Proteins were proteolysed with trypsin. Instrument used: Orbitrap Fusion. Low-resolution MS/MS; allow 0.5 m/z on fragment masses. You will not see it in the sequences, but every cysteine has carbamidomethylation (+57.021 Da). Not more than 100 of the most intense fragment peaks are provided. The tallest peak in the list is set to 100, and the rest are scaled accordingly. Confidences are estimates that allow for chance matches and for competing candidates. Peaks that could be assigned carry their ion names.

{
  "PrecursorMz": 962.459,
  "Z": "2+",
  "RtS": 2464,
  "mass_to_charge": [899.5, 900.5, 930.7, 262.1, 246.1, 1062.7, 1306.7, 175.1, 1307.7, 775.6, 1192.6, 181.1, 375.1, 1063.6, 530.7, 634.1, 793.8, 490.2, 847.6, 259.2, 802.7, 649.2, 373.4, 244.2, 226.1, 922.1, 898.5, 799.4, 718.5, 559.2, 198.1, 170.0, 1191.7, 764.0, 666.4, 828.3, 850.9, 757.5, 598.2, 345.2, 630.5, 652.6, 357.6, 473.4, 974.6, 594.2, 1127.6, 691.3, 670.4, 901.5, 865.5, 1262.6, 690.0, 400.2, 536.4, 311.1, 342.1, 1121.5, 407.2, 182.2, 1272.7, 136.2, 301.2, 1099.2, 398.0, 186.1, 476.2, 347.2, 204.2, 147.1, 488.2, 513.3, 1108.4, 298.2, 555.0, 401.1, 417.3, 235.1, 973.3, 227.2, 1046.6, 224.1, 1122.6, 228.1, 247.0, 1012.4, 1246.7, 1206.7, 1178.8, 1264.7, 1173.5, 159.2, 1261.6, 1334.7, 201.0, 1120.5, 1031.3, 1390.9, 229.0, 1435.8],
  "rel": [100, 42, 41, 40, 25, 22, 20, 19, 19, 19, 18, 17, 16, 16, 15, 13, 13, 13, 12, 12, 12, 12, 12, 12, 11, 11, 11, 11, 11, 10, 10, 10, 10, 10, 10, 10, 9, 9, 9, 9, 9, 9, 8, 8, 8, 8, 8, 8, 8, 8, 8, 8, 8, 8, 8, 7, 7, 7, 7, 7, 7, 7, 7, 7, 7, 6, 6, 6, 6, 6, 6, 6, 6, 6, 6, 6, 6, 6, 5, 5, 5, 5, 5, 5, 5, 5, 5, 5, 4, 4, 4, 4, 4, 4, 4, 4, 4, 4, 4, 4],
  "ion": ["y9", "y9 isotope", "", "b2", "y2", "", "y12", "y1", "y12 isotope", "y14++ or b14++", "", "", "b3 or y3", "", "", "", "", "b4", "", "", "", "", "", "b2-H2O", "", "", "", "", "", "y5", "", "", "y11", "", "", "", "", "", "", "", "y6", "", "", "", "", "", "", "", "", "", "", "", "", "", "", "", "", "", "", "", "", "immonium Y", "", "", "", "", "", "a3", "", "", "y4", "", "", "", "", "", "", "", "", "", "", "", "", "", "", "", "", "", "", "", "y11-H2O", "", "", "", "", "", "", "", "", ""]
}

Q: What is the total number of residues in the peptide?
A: Number of residues: 17.

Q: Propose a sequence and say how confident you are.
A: NM(ox)IDKDEYPATAAIEAR [0.99]

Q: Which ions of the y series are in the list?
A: y1, y2, y4, y5, y6, y9, y11 and y12.

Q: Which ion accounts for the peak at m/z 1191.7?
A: The peak at m/z 1191.7 comes from y11, that is, the last 11 residues (EYPATAAIEAR), charge 1+.

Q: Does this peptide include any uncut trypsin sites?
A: 1 missed: after K5.

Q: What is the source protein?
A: Glutamate decarboxylase (gadB, I7G5Y1), residues 88 to 104; it is shared, with other genes numbering 1.